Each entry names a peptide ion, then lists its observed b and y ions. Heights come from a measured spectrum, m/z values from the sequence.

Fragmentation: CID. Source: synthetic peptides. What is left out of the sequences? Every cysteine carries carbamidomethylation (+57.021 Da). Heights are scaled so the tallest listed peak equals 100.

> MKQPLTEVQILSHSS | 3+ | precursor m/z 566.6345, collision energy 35
1281.724/1 b11;1168.639/1 b10;1100.558/2 y10;1055.555/9 b9;999.511/4 y9;927.497/23 b8;870.468/5 y8;828.428/14 b7;796.927/51 b14 2+;783.928/8 y14 2+;
771.400/39 y7;753.411/89 b13 2+;719.880/21 y13 2+;699.386/12 b6;684.881/13 b12 2+;655.851/20 y12 2+;643.341/70 y6;641.365/55 b11 2+;607.325/5 y11 2+;598.338/12 b5;
584.823/41 b10 2+;550.783/27 y10 2+;530.257/100 y5;528.281/61 b9 2+;500.259/9 y9 2+;485.254/2 b4;464.252/33 b8 2+;435.738/19 y8 2+;417.173/58 y4;414.718/9 b7 2+;
388.201/15 b3;386.203/13 y7 2+;350.197/2 b6 2+;330.141/18 y3;322.174/9 y6 2+;265.632/3 y5 2+;260.143/11 b2;243.131/1 b4 2+;209.090/1 y4 2+;193.082/9 y2

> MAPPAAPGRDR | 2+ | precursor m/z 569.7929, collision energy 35
1007.538/1 y10;964.467/20 b10;936.501/2 y9;849.440/1 b9;839.448/6 y8;742.395/1 y7;693.339/1 b8;671.358/2 y6;636.317/1 b7;600.321/6 y5;
539.265/6 b6;504.273/7 y10 2+;503.268/1 y4;482.737/1 b10 2+;468.754/100 y9 2+;446.247/1 y3;425.224/1 b9 2+;420.228/4 y8 2+;397.190/1 b4;371.701/1 y7 2+;
336.183/1 y6 2+;300.138/2 b3;290.146/1 y2;203.085/1 b2;175.119/8 y1

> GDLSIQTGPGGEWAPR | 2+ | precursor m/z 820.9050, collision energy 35
1468.754/1 y14;1466.691/1 b15;1369.638/38 b14;1355.670/2 y13;1298.601/21 b13;1268.638/9 y12;1155.554/79 y11;1112.522/10 b12;1027.496/76 y10;983.479/3 b11;
926.458/100 b10;926.448/100 y9;869.436/74 b9;869.426/74 y8;792.394/1 y15 2+;772.384/22 b8;772.374/22 y7;734.881/13 y14 2+;715.362/37 b7;715.352/37 y6;
678.339/10 y13 2+;658.331/8 y5;634.823/10 y12 2+;614.314/12 b6;578.281/7 y11 2+;529.288/21 y4;514.251/1 y10 2+;486.256/11 b5;435.217/1 y8 2+;373.172/5 b4;
343.209/21 y3;286.140/1 b3;272.172/26 y2

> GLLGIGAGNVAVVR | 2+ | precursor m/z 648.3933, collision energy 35
1125.674/1 y12;1121.668/6 b13;1022.599/16 b12;1012.590/11 y11;955.568/7 y10;923.531/11 b11;852.494/7 b10;842.484/100 y9;785.463/19 y8;753.425/2 b9;
714.426/42 y7;657.404/8 y6;639.382/26 b8;619.883/3 y13 2+;582.361/15 b7;563.341/22 y12 2+;543.361/5 y5;511.324/8 b6;506.799/10 y11 2+;478.288/3 y10 2+;
454.302/32 b5;444.293/14 y4;421.746/1 y9 2+;393.235/1 y8 2+;373.256/15 y3;341.218/14 b4;284.197/3 b3;274.187/14 y2

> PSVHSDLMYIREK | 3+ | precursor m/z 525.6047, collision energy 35
1291.646/1 y10;1154.587/4 y9;1143.550/1 b10;1067.555/2 y8;1030.466/3 b9;952.528/7 y7;867.403/18 b8;839.444/15 y6;739.377/100 y12 2+;736.362/27 b7;
714.851/31 b12 2+;708.404/61 y5;695.861/82 y11 2+;650.329/23 b11 2+;646.327/92 y10 2+;623.278/31 b6;577.797/32 y9 2+;572.279/2 b10 2+;545.341/33 y4;534.281/5 y8 2+;
515.737/10 b9 2+;508.251/18 b5;476.768/41 y7 2+;434.205/8 b8 2+;432.257/12 y3;421.219/11 b4;420.226/25 y6 2+;368.685/24 b7 2+;354.706/32 y5 2+;312.143/14 b6 2+;
284.160/4 b3;276.155/8 y2;273.174/1 y4 2+;216.632/1 y3 2+;211.113/1 b4 2+;185.092/6 b2;147.113/1 y1

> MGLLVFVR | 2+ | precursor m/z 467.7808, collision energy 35
803.514/27 y7;760.443/6 b7;746.492/14 y6;661.374/6 b6;633.408/66 y5;520.324/100 y4;514.306/37 b5;421.256/71 y3;415.237/38 b4;402.261/1 y7 2+;
373.750/8 y6 2+;317.208/1 y5 2+;302.153/48 b3;274.187/10 y2;189.069/14 b2;175.119/5 y1

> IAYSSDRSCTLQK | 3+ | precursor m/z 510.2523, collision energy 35
1254.578/1 b11;1141.494/1 b10;1040.447/1 b9;892.467/1 y7;880.416/1 b8;793.384/1 b7;736.366/1 y6;708.333/23 y12 2+;691.822/1 b12 2+;672.814/100 y11 2+;
649.334/1 y5;637.283/1 b6;627.793/1 b11 2+;591.283/12 y10 2+;571.251/1 b10 2+;547.767/4 y9 2+;522.256/1 b5;520.727/1 b9 2+;504.251/2 y8 2+;489.303/1 y4;
446.737/1 y7 2+;435.224/1 b4;397.196/1 b7 2+;388.255/1 y3;368.687/1 y6 2+;348.192/1 b3;325.171/1 y5 2+;275.171/1 y2;245.155/1 y4 2+;185.128/7 b2;
147.113/1 y1

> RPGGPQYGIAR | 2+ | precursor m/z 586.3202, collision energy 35
1015.532/100 y10;997.521/62 b10;926.484/41 b9;918.479/35 y9;861.458/12 y8;813.400/25 b8;804.436/9 y7;756.379/17 b7;707.383/2 y6;593.315/7 b6;
579.325/20 y5;508.270/52 y10 2+;499.264/15 b10 2+;465.257/4 b5;463.746/27 b9 2+;459.743/3 y9 2+;431.233/1 y8 2+;416.262/9 y4;407.204/17 b8 2+;402.722/4 y7 2+;
378.693/1 b7 2+;368.204/7 b4;359.240/6 y3;354.195/1 y6 2+;311.183/5 b3;297.161/1 b6 2+;290.166/1 y5 2+;254.161/15 b2;246.156/8 y2;233.132/2 b5 2+;
175.119/15 y1

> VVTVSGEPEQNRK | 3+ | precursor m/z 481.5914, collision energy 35
1044.507/1 y9;900.453/1 y7;898.452/1 b9;771.411/1 y6;769.409/1 b8;674.358/1 y5;672.356/2 b7;672.349/2 y12 2+;648.831/1 b12 2+;622.815/100 y11 2+;
572.291/7 y10 2+;545.315/1 y4;543.314/1 b6;522.757/7 y9 2+;486.292/1 b5;479.241/1 y8 2+;417.257/1 y3;399.260/1 b4;386.209/6 y6 2+;337.683/1 y5 2+;
303.214/1 y2;300.192/2 b3;273.161/1 y4 2+;199.144/9 b2;147.113/1 y1

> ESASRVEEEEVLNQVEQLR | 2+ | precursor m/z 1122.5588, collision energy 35
1956.999/3 y16;1956.915/3 b17;1828.856/15 b16;1713.865/15 y14;1699.813/8 b15;1614.797/12 y13;1600.745/6 b14;1485.754/32 y12;1472.686/9 b13;1358.643/16 b12;
1356.712/38 y11;1245.559/13 b11;1227.669/40 y10;1146.491/18 b10;1098.627/35 y9;1058.037/100 y18 2+;1035.503/3 b18 2+;1017.448/23 b9;1014.521/9 y17 2+;999.558/30 y8;
979.003/5 y16 2+;978.961/5 b17 2+;935.487/5 y15 2+;914.932/1 b16 2+;888.406/25 b8;886.474/18 y7;857.436/1 y14 2+;850.410/1 b15 2+;800.876/1 b14 2+;772.431/6 y6;
759.363/22 b7;743.381/1 y12 2+;736.847/1 b13 2+;679.825/2 b12 2+;678.859/1 y11 2+;644.373/7 y5;630.321/4 b6;614.338/1 y10 2+;573.749/1 b10 2+;545.304/5 y4;
531.252/7 b5;509.228/1 b9 2+;416.262/15 y3;375.151/1 b4

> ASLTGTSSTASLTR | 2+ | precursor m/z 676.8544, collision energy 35
1281.664/1 y13;1194.632/2 y12;1178.590/5 b13;1081.548/46 y11;1077.542/6 b12;980.501/100 y10;964.458/5 b11;923.479/42 y9;877.426/13 b10;822.432/76 y8;
806.389/6 b9;735.400/58 y7;705.341/5 b8;648.367/34 y6;641.336/7 y13 2+;618.309/10 b7;597.820/46 y12 2+;547.320/32 y5;541.278/27 y11 2+;531.277/8 b6;
490.754/1 y10 2+;476.283/54 y4;462.243/1 y9 2+;430.230/7 b5;389.251/14 y3;373.208/24 b4;368.203/1 y7 2+;276.167/14 y2;272.160/2 b3